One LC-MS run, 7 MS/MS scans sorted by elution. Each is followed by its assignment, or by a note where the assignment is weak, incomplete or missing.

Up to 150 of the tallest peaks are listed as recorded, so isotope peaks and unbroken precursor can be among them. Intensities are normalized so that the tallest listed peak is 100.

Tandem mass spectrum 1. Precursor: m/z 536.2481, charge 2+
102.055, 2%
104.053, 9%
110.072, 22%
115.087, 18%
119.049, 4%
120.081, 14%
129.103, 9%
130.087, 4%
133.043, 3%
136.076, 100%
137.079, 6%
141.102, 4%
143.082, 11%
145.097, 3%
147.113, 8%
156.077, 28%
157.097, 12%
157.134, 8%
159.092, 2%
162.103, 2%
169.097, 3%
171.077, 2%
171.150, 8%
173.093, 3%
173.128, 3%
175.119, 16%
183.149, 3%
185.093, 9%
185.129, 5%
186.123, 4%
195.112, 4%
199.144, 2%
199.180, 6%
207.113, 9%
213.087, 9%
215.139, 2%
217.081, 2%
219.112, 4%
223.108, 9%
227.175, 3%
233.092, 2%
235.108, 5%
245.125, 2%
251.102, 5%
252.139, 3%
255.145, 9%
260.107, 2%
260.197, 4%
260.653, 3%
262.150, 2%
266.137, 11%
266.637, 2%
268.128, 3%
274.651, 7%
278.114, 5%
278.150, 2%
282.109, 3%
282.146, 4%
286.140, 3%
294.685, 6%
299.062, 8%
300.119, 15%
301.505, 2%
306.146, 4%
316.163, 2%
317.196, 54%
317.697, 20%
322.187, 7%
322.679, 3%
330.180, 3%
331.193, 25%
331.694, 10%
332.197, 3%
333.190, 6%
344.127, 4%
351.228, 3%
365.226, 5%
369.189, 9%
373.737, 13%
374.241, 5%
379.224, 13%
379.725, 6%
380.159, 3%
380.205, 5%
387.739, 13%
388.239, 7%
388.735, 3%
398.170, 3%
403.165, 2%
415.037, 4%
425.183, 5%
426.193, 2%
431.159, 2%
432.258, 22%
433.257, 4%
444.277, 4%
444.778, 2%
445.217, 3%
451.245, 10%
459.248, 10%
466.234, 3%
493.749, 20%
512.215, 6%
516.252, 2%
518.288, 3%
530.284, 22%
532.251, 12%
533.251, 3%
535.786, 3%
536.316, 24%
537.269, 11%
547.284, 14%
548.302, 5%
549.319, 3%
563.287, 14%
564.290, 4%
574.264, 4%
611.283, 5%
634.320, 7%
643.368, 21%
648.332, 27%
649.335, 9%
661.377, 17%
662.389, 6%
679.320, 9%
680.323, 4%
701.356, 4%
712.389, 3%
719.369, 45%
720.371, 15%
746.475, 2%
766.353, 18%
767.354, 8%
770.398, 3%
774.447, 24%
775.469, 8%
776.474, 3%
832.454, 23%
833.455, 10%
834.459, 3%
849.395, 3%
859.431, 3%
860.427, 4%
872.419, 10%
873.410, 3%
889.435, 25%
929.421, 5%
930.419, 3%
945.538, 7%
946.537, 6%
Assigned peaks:
| m/z | ion |
|---|---|
| 156.077 | y1 +H |
| 255.145 | y2 +V |
| 369.189 | y3 +N |
| 532.251 | y4 +Y |
| 679.320 | y5 +F |
| 766.353 | y6 +S |
| 929.421 | y7 +Y |
| 143.082 | b2 +AA |
| 306.146 | b3 +Y |
| 115.087 | a2 |
| 278.150 | a3 |
| 380.159 | int YSF-H2O |
| 398.170 | int YSF |
| 425.183 | int FYN |
| 512.215 | int SFYN |
| 110.072 | immonium H |
| 120.081 | immonium F |
| 136.076 | immonium Y |
| 137.079 | immonium Y M+1 |
| 533.251 | y4 M+1 |
| 680.323 | y5 M+1 |
| 767.354 | y6 M+1 |
| 930.419 | y7 M+1 |
Likeliest peptide: AAYSFYNVH
Confidence: 0.95
Could also be: none
Mods: none; Intensity explained: 24%; Cleavages seen: 7 of 8; Residues whose order the peaks leave open: none

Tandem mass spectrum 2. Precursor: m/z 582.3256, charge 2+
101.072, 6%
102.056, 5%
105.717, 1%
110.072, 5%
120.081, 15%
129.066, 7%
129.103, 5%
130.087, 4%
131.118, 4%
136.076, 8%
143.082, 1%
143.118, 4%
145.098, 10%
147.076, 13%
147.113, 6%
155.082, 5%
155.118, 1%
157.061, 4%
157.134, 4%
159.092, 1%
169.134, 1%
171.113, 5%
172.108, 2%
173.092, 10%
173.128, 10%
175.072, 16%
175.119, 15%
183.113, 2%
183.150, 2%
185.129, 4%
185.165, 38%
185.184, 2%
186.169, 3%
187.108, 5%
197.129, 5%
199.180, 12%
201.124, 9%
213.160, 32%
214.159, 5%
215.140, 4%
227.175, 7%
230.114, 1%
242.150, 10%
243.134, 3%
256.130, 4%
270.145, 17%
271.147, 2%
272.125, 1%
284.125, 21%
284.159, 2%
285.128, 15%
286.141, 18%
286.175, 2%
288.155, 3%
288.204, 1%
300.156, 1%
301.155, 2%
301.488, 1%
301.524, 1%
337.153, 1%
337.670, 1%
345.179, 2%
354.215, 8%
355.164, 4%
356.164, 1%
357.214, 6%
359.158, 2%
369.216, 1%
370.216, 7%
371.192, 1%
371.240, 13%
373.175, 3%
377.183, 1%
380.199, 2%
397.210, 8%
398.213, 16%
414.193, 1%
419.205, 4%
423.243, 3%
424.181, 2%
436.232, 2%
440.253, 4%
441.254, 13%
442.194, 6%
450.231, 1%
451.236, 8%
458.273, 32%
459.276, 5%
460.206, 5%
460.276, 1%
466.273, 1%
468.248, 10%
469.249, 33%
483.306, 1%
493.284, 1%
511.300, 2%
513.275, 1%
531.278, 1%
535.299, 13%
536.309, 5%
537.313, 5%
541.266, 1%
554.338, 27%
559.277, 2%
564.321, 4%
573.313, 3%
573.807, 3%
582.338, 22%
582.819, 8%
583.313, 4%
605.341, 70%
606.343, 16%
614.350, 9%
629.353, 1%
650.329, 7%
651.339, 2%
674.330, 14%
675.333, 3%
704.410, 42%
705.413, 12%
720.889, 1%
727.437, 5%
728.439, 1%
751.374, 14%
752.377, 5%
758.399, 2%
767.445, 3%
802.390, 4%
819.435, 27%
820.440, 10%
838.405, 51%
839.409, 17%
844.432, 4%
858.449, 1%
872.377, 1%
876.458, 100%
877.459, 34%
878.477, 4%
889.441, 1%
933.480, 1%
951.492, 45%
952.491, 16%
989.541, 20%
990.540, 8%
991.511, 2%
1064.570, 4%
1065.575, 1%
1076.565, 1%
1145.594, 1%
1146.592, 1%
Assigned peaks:
| m/z | ion |
|---|---|
| 175.119 | y1 +R |
| 436.232 | y3 +W[Trp->Kynurenin]A |
| 535.299 | y4 +V |
| 650.329 | y5 +D |
| 751.374 | y6 +T |
| 838.405 | y7 +S |
| 951.492 | y8 +I |
| 1064.570 | y9 +L |
| 213.160 | b2 +VL |
| 629.353 | b6 |
| 989.541 | b9 +VW[Trp->Kynurenin]A |
| 419.205 | y3-NH3 |
| 933.480 | y8-H2O |
| 185.165 | a2 |
| 573.807 | precursor-NH3++ |
| 159.092 | immonium W |
| 186.169 | a2 M+1 |
| 752.377 | y6 M+1 |
| 839.409 | y7 M+1 |
| 952.491 | y8 M+1 |
| 990.540 | b9 M+1 |
| 1065.575 | y9 M+1 |
Likeliest peptide: VLISTDVW[Trp->Kynurenin]AR
Confidence: 0.90
Could also be: none
Mods: oxidation to kynurenine on W8; Intensity explained: 23%; Cleavages seen: 8 of 9; Residues whose order the peaks leave open: W8-A9

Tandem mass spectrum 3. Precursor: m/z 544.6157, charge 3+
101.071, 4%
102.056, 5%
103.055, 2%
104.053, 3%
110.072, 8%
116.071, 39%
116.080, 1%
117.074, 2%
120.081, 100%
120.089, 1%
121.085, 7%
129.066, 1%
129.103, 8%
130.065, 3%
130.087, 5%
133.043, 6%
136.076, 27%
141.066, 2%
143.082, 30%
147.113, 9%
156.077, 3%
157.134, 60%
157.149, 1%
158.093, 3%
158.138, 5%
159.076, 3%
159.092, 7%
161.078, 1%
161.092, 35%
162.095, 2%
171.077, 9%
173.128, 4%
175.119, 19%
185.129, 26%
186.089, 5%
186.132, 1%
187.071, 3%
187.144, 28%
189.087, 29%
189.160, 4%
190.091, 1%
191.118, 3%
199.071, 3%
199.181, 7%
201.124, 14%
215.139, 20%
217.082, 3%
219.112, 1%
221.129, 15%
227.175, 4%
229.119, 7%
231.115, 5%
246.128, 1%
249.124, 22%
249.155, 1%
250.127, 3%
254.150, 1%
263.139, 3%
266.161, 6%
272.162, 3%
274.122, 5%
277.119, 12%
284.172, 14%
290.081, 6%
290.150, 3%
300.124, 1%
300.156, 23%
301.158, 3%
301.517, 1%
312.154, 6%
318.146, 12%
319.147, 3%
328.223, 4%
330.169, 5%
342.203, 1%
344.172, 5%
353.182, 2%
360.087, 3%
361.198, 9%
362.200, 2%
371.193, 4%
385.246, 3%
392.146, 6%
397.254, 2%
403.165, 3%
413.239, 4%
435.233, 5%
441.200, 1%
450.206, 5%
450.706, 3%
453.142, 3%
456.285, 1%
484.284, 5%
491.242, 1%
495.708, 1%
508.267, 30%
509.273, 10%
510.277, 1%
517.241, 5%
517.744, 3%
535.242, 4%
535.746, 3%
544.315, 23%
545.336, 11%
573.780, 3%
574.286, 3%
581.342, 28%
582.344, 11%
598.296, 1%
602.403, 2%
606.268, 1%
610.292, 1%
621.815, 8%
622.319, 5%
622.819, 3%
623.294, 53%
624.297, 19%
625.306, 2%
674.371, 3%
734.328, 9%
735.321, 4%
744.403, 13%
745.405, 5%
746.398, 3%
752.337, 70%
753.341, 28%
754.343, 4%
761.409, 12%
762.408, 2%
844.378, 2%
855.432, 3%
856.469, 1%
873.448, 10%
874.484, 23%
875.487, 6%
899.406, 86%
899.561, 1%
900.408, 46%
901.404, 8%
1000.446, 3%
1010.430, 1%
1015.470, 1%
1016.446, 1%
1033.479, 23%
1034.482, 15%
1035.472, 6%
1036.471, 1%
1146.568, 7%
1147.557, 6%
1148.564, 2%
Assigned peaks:
| m/z | ion |
|---|---|
| 147.113 | y1 +K |
| 284.172 | y2 +H |
| 397.254 | y3 +I |
| 581.342 | y5 +PS |
| 744.403 | y6 +Y |
| 873.448 | y7 +E |
| 1033.479 | y8 +C[Carbamidomethyl] |
| 517.241 | y8++ |
| 573.780 | y9++ +I |
| 185.129 | b2 +AL |
| 371.193 | b4 +AD |
| 129.103 | y1-H2O |
| 130.087 | y1-NH3 |
| 266.161 | y2-H2O |
| 855.432 | y7-H2O |
| 1015.470 | y8-H2O |
| 1016.446 | y8-NH3 |
| 621.815 | y10-NH3++ |
| 353.182 | b4-H2O |
| 157.134 | a2 |
| 300.156 | int LAD |
| 342.203 | int DII |
| 403.165 | int IC[Carbamidomethyl]E |
| 413.239 | int LADI |
| 435.233 | int PSIH |
| 453.142 | int C[Carbamidomethyl]EY |
| 102.056 | immonium E |
| 110.072 | immonium H |
| 133.043 | immonium C(cam) |
| 136.076 | immonium Y |
| 158.138 | a2 M+1 |
| 186.132 | b2 M+1 |
| 301.158 | int LAD M+1 |
| 517.744 | y8++ M+1 |
| 574.286 | y9++ M+1 |
| 582.344 | y5 M+1 |
| 622.319 | y10-NH3++ M+1 |
| 622.819 | y10-NH3++ M+2 |
| 745.405 | y6 M+1 |
| 1034.482 | y8 M+1 |
Likeliest peptide: ALADIIC[Carbamidomethyl]EYPSIHK with an M+2 precursor
Confidence: 0.99
Could also be: none
Mods: carbamidomethylation on C7; Intensity explained: 26%; Cleavages seen: 10 of 13; Source protein: DNA polymerase epsilon subunit 2 (POLE2, Q5ZKQ6); Residues whose order the peaks leave open: A1-L2, A3-D4, P10-S11

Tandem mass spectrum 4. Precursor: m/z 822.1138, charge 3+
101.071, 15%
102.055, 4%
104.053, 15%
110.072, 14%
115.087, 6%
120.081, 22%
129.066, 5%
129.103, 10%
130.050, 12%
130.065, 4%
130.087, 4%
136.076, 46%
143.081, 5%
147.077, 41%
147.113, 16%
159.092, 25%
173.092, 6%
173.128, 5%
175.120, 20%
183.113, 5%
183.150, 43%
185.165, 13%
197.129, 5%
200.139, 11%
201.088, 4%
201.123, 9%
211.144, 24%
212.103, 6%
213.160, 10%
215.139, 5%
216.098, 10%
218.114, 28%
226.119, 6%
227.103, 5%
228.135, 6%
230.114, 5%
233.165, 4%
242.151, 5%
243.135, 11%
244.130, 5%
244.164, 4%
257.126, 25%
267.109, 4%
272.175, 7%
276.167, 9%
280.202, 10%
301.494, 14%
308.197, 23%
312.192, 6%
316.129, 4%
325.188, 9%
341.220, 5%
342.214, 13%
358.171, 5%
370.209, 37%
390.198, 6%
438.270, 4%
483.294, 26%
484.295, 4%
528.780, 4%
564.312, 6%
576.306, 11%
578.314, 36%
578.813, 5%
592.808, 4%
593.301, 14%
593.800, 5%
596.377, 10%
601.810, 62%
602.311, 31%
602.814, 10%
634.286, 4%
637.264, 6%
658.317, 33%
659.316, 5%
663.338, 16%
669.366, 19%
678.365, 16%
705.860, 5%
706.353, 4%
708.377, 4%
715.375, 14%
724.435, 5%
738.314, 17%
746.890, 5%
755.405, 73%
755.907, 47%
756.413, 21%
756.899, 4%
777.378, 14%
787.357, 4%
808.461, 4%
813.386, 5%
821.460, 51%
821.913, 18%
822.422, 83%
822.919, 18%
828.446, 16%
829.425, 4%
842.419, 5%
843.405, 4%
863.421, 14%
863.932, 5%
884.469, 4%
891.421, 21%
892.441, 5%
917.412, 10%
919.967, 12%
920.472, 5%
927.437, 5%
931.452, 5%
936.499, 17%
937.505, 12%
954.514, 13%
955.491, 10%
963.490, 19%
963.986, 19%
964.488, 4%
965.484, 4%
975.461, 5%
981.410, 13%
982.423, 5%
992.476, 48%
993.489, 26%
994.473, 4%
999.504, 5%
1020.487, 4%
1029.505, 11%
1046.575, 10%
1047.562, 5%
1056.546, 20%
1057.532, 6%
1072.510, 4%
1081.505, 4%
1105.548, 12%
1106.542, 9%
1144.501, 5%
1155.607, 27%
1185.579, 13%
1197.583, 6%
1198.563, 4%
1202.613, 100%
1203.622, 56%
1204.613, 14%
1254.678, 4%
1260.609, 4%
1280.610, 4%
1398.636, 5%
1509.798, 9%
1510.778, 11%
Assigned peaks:
| m/z | ion |
|---|---|
| 175.120 | y1 +R |
| 276.167 | y2 +T |
| 576.306 | y5 +SNV |
| 663.338 | y6 +S |
| 777.378 | y7 +N |
| 891.421 | y8 +N |
| 992.476 | y9 +T |
| 1105.548 | y10 +I |
| 1202.613 | y11 +P |
| 601.810 | y11++ |
| 1509.798 | y14 +PPI |
| 755.405 | y14++ |
| 1047.562 | y19++ |
| 143.081 | b2 +AA |
| 257.126 | b3 +N |
| 370.209 | b4 +I |
| 483.294 | b5 +I |
| 596.377 | b6 +I |
| 724.435 | b7 +Q |
| 954.514 | b9 +TE |
| 975.461 | y9-NH3 |
| 1185.579 | y11-NH3 |
| 592.808 | y11-H2O++ |
| 593.301 | y11-NH3++ |
| 746.890 | y14-NH3++ |
| 808.461 | b8-NH3 |
| 936.499 | b9-H2O |
| 115.087 | a2 |
| 342.214 | a4 |
| 308.197 | int PPI |
| 312.192 | int PIT |
| 341.220 | int NII |
| 101.071 | immonium Q |
| 102.055 | immonium E |
| 484.295 | b5 M+1 |
| 593.800 | y11-NH3++ M+1 |
| 602.311 | y11++ M+1 |
| 602.814 | y11++ M+2 |
| 755.907 | y14++ M+1 |
| 756.413 | y14++ M+2 |
| 937.505 | b9-H2O M+1 |
| 1106.542 | y10 M+1 |
| 1203.622 | y11 M+1 |
Likeliest peptide: AANIIIQTEPPIPITNNSSNVTR with an M+1 precursor
Confidence: 0.99
Could also be: none
Mods: none; Intensity explained: 41%; Cleavages seen: 16 of 22; Source protein: RNA binding motif protein 27 (RBM27, F1NM59); Residues whose order the peaks leave open: T8-E9, P10-I12, S19-V21

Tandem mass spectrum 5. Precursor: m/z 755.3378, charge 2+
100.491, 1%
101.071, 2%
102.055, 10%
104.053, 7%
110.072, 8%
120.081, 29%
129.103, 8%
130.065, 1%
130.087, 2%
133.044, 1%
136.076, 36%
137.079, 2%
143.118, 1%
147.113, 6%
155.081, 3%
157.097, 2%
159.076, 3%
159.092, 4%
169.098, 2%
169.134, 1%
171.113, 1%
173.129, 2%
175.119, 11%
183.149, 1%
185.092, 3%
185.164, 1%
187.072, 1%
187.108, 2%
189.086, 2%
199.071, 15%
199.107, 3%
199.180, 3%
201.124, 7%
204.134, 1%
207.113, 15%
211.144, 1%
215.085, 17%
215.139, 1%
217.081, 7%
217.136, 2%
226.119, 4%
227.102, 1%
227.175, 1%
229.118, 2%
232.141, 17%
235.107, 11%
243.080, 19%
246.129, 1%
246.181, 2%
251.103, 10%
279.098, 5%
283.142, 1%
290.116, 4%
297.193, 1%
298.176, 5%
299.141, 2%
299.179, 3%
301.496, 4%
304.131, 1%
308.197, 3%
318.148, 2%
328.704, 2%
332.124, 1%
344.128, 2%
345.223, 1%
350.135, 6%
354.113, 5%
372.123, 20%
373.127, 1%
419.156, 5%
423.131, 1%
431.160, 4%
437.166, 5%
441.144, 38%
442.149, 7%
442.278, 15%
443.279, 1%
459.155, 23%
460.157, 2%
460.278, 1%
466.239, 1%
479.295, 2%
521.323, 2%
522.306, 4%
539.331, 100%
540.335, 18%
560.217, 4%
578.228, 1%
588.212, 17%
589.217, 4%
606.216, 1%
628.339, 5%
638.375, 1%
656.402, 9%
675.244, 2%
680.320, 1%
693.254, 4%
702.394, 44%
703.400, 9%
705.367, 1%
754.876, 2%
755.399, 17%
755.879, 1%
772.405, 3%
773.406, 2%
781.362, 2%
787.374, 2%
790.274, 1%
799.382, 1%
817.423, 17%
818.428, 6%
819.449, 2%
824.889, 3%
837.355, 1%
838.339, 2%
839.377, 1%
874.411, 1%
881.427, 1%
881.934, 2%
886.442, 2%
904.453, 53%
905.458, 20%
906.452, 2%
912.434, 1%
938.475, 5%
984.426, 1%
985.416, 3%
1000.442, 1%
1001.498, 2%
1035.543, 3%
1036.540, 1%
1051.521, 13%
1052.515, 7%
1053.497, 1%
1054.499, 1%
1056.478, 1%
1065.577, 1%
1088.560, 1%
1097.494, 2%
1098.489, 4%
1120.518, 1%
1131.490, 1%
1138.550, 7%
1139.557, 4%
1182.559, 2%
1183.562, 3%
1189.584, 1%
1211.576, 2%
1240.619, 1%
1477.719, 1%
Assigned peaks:
| m/z | ion |
|---|---|
| 175.119 | y1 +R |
| 232.141 | y2 +G |
| 345.223 | y3 +L |
| 442.278 | y4 +P |
| 539.331 | y5 +P |
| 702.394 | y6 +Y |
| 817.423 | y7 +D |
| 904.453 | y8 +S |
| 1051.521 | y9 +F |
| 1138.550 | y10 +S |
| 243.080 | b2 +C[Pyro-carbamidomethyl]V |
| 372.123 | b3 +E |
| 459.155 | b4 +S |
| 693.254 | b6 +FS |
| 522.306 | y5-NH3 |
| 886.442 | y8-H2O |
| 354.113 | b3-H2O |
| 441.144 | b4-H2O |
| 588.212 | b5-H2O |
| 675.244 | b6-H2O |
| 790.274 | b7-H2O |
| 215.085 | a2 |
| 344.128 | a3 |
| 431.160 | a4 |
| 143.118 | int LG-CO |
| 171.113 | int LG |
| 183.149 | int PL-CO |
| 189.086 | int ES-CO |
| 199.071 | int ES-H2O |
| 201.124 | int VE-CO |
| 207.113 | int SF-CO |
| 211.144 | int PL |
| 217.081 | int ES |
| 229.118 | int VE |
| 235.107 | int SF |
| 251.103 | int DY-CO |
| 279.098 | int DY |
| 308.197 | int PPL |
| 332.124 | int FSD-H2O |
| 350.135 | int FSD |
| 437.166 | int SFSD |
| 102.055 | immonium E |
| 120.081 | immonium F |
| 136.076 | immonium Y |
| 137.079 | immonium Y M+1 |
| 373.127 | b3 M+1 |
| 442.149 | b4-H2O M+1 |
| 443.279 | y4 M+1 |
| 460.157 | b4 M+1 |
| 540.335 | y5 M+1 |
| 589.217 | b5-H2O M+1 |
| 703.400 | y6 M+1 |
| 818.428 | y7 M+1 |
| 905.458 | y8 M+1 |
| 1139.557 | y10 M+1 |
Likeliest peptide: C[Pyro-carbamidomethyl]VESFSDYPPLGR
Confidence: 0.75
Could also be: none

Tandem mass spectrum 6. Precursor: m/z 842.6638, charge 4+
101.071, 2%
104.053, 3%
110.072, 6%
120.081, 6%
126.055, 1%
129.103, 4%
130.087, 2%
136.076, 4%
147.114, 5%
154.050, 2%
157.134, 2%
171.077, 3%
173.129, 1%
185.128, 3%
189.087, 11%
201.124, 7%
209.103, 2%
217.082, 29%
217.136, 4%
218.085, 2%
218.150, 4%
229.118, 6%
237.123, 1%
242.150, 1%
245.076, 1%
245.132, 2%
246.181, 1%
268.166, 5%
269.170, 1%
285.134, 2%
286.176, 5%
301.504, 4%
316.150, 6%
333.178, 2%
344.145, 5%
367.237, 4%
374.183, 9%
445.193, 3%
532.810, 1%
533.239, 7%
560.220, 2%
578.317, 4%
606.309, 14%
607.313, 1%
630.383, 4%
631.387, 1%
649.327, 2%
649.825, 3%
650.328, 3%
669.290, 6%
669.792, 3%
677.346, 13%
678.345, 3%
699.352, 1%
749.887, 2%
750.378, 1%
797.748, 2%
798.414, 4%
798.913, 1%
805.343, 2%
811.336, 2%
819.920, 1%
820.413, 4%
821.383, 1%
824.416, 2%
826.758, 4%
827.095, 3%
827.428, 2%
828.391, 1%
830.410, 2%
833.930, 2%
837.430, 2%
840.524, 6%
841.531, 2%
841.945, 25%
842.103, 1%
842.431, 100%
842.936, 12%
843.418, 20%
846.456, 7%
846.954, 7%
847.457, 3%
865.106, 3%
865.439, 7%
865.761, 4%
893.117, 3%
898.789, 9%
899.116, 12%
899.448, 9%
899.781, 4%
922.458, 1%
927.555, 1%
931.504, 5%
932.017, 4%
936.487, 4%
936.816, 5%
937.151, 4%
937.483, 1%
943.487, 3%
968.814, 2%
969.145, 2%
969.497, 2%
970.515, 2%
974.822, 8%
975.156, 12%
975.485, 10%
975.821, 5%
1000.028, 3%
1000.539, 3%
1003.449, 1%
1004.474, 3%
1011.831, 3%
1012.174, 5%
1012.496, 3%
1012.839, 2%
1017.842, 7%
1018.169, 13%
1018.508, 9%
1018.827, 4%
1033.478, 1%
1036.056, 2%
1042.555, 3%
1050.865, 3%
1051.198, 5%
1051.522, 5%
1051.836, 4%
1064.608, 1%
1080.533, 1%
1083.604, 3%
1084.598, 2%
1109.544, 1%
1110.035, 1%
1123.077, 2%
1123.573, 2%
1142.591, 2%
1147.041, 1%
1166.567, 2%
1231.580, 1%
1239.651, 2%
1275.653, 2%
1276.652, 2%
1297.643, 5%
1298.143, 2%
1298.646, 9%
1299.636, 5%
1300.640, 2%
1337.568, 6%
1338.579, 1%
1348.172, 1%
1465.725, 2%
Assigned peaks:
| m/z | ion |
|---|---|
| 147.114 | y1 +K |
| 246.181 | y2 +V |
| 630.383 | y6 |
| 840.524 | y8 +PI |
| 927.555 | y9 +S |
| 1064.608 | y10 +H |
| 532.810 | y10++ |
| 846.456 | y16++ |
| 931.504 | y18++ +GI |
| 1000.028 | y19++ +H |
| 797.748 | y23+++ |
| 1239.651 | y24++ +S |
| 826.758 | y24+++ |
| 865.106 | y25+++ +D |
| 898.789 | y26+++ +T |
| 936.487 | y27+++ +L |
| 974.822 | y28+++ +D |
| 1017.842 | y29+++ +E |
| 1050.865 | y30+++ +V |
| 217.082 | b2 +SE |
| 316.150 | b3 +V |
| 445.193 | b4 +E |
| 560.220 | b5 +D |
| 129.103 | y1-H2O |
| 130.087 | y1-NH3 |
| 189.087 | a2 |
| 268.166 | int GIP |
| 344.145 | int VED |
| 101.071 | immonium Q |
| 110.072 | immonium H |
| 120.081 | immonium F |
| 218.085 | b2 M+1 |
| 269.170 | int GIP M+1 |
| 631.387 | y6 M+1 |
| 827.095 | y24+++ M+1 |
| 827.428 | y24+++ M+2 |
| 841.531 | y8 M+1 |
| 846.954 | y16++ M+1 |
| 847.457 | y16++ M+2 |
| 865.439 | y25+++ M+1 |
| 899.116 | y26+++ M+1 |
| 899.448 | y26+++ M+2 |
| 899.781 | y26+++ M+3 |
| 936.816 | y27+++ M+1 |
| 937.151 | y27+++ M+2 |
| 937.483 | y27+++ M+3 |
| 975.156 | y28+++ M+1 |
| 975.485 | y28+++ M+2 |
| 975.821 | y28+++ M+3 |
| 1000.539 | y19++ M+1 |
| 1018.169 | y29+++ M+1 |
| 1018.508 | y29+++ M+2 |
| 1051.198 | y30+++ M+1 |
Likeliest peptide: SEVEDLTDSFSSAHGIPSLSQDHSPIPLSSVK with an M+1 precursor
Confidence: 0.99
Could also be: none
Mods: none; Intensity explained: 39%; Cleavages seen: 17 of 31; Residues whose order the peaks leave open: S1-E2, F10-A13, G15-I16, P17-D22, P25-I26, P27-S30

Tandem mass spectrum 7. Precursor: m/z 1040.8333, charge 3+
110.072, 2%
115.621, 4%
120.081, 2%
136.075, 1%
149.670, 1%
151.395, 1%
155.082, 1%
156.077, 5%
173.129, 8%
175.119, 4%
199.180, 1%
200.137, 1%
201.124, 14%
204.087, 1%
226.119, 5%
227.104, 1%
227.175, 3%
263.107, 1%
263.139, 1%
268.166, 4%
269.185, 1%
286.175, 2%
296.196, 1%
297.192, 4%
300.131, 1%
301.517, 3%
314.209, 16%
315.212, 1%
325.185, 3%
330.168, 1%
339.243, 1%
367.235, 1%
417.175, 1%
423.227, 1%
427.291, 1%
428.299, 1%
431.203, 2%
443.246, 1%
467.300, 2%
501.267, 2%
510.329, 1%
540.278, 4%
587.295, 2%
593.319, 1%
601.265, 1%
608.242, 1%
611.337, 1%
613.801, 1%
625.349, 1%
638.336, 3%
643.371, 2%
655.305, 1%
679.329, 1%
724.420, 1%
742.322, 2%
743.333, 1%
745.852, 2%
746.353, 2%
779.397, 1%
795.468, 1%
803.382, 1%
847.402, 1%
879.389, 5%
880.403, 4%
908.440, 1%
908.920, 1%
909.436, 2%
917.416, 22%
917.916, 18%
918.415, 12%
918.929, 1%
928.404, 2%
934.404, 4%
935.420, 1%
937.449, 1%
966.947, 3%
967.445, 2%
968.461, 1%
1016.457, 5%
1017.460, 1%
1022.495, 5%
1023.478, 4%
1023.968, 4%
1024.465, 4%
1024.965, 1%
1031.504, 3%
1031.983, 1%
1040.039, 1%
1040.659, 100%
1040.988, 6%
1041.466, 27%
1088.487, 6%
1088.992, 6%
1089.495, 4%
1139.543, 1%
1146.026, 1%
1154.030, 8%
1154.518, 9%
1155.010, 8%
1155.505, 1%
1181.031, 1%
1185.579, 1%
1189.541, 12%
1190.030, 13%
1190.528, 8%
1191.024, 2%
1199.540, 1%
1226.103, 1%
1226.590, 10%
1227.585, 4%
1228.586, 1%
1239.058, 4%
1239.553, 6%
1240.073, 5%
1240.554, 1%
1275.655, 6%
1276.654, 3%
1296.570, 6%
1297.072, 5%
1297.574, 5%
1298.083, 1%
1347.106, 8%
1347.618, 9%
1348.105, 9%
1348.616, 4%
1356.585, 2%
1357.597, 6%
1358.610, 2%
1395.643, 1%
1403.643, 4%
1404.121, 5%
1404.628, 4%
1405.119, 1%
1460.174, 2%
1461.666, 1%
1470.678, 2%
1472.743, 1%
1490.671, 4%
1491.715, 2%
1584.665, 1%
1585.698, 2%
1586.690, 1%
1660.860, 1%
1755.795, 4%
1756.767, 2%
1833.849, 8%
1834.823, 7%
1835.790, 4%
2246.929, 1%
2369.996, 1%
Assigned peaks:
| m/z | ion |
|---|---|
| 175.119 | y1 +R |
| 540.278 | y4 +TTY |
| 655.305 | y5 +D |
| 879.389 | y7 +HS |
| 1016.457 | y8 +H |
| 1226.590 | y10 +PI |
| 613.801 | y10++ |
| 745.852 | y12++ +TY |
| 803.382 | y13++ +D |
| 1833.849 | y15 +PM |
| 917.416 | y15++ |
| 966.947 | y16++ +V |
| 1088.487 | y18++ +EN |
| 1154.030 | y19++ +M |
| 1189.541 | y20++ +A |
| 1239.058 | y21++ +V |
| 1296.570 | y22++ +D |
| 1347.106 | y23++ +T |
| 1403.643 | y24++ +L |
| 1460.174 | y25++ +L |
| 201.124 | b2 +SL |
| 314.209 | b3 +L |
| 427.291 | b4 +L |
| 643.371 | b6 +TD |
| 431.203 | y7-H2O++ |
| 1181.031 | y20-NH3++ |
| 296.196 | b3-H2O |
| 510.329 | b5-H2O |
| 625.349 | b6-H2O |
| 724.420 | b7-H2O |
| 795.468 | b8-H2O |
| 173.129 | a2 |
| 199.180 | int LL-CO |
| 227.175 | int LL |
| 330.168 | int LTD |
| 608.242 | int PMDTY |
| 110.072 | immonium H |
| 136.075 | immonium Y |
| 315.212 | b3 M+1 |
| 746.353 | y12++ M+1 |
| 917.916 | y15++ M+1 |
| 918.415 | y15++ M+2 |
| 967.445 | y16++ M+1 |
| 1017.460 | y8 M+1 |
| 1088.992 | y18++ M+1 |
| 1089.495 | y18++ M+2 |
| 1227.585 | y10 M+1 |
| 1228.586 | y10 M+2 |
| 1239.553 | y21++ M+1 |
| 1297.072 | y22++ M+1 |
| 1297.574 | y22++ M+2 |
| 1298.083 | y22++ M+3 |
| 1347.618 | y23++ M+1 |
Likeliest peptide: SLLLTDVAMENVPMDTYPIHHSDTTYR with an M+1 precursor
Confidence: 0.99
Could also be: none
Mods: none; Intensity explained: 41%; Cleavages seen: 18 of 26; Source protein: Neurofibromin (NF1, A0A8V1ADH8); Residues whose order the peaks leave open: S1-L2, E10-N11, P13-M14, T16-Y17, P18-I19, H21-S22, T24-Y26

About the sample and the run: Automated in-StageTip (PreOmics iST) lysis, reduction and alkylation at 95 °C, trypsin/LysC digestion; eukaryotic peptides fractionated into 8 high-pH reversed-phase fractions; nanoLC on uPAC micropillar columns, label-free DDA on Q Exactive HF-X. Sample details: organism: Gallus gallus; fraction: high-pH fraction 7. Protease used: trypsin. Fragment ions were generated by HCD.